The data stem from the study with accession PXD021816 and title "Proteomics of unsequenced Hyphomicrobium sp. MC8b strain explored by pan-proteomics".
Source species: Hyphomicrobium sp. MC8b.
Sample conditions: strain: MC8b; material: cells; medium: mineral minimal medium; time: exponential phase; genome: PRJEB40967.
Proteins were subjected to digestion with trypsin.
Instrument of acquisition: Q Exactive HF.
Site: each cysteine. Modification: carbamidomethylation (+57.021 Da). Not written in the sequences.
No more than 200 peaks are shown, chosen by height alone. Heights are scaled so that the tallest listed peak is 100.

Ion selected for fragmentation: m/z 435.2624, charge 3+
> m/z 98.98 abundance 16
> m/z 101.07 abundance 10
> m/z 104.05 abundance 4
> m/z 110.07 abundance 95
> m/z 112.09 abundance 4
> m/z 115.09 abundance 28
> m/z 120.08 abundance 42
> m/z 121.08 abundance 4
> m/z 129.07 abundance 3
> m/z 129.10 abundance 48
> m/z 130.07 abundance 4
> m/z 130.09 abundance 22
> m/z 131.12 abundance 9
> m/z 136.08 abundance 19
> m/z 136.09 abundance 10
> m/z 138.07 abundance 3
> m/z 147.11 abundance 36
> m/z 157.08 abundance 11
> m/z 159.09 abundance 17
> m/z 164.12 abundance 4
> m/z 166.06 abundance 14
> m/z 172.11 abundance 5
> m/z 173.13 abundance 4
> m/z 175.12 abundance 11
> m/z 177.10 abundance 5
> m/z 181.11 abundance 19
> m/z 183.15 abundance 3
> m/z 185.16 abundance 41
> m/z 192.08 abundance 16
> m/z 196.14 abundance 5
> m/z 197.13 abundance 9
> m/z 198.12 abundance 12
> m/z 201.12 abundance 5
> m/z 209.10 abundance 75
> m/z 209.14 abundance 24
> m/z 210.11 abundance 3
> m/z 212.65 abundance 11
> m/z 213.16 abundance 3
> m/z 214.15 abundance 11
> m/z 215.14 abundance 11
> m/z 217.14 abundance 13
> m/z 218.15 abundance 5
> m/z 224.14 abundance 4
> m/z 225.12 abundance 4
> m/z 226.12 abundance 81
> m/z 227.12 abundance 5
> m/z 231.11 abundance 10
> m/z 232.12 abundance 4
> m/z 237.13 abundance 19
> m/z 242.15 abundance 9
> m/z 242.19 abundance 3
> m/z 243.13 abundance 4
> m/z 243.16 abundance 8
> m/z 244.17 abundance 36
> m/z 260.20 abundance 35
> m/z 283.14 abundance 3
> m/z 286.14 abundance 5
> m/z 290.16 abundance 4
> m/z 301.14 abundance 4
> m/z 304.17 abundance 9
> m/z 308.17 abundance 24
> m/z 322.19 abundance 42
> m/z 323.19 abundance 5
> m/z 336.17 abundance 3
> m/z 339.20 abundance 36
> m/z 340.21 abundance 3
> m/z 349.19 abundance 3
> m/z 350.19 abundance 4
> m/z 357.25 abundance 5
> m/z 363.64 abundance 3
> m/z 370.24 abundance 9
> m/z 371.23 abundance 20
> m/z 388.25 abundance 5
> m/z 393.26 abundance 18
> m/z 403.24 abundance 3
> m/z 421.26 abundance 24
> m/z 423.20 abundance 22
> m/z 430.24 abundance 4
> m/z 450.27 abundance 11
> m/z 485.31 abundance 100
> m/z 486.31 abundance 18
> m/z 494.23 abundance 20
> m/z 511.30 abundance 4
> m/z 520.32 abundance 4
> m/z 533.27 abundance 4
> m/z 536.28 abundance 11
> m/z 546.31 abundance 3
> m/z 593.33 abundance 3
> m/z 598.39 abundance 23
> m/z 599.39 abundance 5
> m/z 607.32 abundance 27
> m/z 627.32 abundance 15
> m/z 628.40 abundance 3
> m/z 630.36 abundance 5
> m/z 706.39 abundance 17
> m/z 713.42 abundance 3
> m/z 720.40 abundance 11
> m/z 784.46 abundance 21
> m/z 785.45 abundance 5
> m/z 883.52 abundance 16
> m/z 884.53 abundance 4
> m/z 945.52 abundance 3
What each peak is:
- 147.11: y1
- 260.20: y2
- 388.25: y3
- 485.31: y4
- 243.16: y4²⁺
- 598.39: y5
- 713.42: y6
- 784.46: y7
- 883.52: y8
- 546.31: y10²⁺
- 213.16: b2
- 421.26: b4
- 520.32: b5
- 706.39: b7
- 129.10: y1-H2O
- 130.09: y1-NH3
- 242.19: y2-H2O
- 370.24: y3-H2O
- 371.23: y3-NH3
- 185.16: a2
- 393.26: a4
- 286.14: int(VAD)
- 308.17: int(AHV)
- 322.19: int(LAH)
- 339.20: int(IPQ)
- 423.20: int(HVAD)
- 101.07: imm. Q
- 110.07: imm. H
- 323.19: int(LAH)+i
- 340.21: int(IPQ)+i
- 486.31: y4+i
- 599.39: y5+i
- 785.45: y7+i
- 884.53: y8+i
Proposed peptide: VLAHVADIPQLK (almost certain)
Modifications: none | Calculated mass: 1302.7660 Da | Measured neutral mass: 1302.765 Da | Order taken from the database: V1-L2, A3-H4